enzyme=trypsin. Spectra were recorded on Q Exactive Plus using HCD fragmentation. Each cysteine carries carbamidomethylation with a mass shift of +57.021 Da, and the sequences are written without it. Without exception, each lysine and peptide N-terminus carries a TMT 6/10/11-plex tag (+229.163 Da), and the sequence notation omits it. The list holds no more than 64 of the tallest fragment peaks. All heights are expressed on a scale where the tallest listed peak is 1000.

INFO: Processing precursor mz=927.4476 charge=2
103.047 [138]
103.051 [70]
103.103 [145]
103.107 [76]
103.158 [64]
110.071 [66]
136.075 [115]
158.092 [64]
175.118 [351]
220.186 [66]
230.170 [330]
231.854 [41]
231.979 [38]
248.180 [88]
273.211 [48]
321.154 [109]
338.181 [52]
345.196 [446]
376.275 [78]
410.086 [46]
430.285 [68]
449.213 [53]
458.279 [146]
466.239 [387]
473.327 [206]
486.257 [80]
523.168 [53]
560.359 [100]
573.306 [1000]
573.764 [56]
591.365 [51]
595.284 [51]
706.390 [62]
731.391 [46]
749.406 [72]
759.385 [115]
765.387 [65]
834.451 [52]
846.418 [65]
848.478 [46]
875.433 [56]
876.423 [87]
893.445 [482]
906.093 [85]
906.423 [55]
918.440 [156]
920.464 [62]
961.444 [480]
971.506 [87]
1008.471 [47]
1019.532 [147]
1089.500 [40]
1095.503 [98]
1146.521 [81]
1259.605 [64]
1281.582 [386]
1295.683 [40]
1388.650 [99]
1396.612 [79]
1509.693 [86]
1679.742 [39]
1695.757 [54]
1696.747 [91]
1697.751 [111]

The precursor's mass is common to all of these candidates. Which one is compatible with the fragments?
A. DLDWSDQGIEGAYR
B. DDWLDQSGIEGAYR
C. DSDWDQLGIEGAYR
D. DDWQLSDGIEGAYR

A fits best. Matched b and y fragment ions: 21 for A, 14 for B, 12 for C and 12 for D.

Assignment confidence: 0.99
Explained peaks:
- 175.118: y1
- 338.181: y2
- 466.239: y4
- 595.284: y5
- 765.387: y7
- 893.445: y8
- 1008.471: y9
- 1095.503: y10
- 1281.582: y11
- 1396.612: y12
- 1509.693: y13
- 345.196: b1
- 458.279: b2
- 573.306: b3
- 759.385: b4
- 846.418: b5
- 961.444: b6
- 1089.500: b7
- 1146.521: b8
- 1259.605: b9
- 1388.650: b10
- 158.092: y1-NH3
- 321.154: y2-NH3
- 449.213: y4-NH3
- 875.433: y8-H2O
- 876.423: y8-NH3
- 430.285: a2
- 731.391: a4
- 918.440: p-H2O^2+
- 136.075: immonium Y
- 230.170: tag ion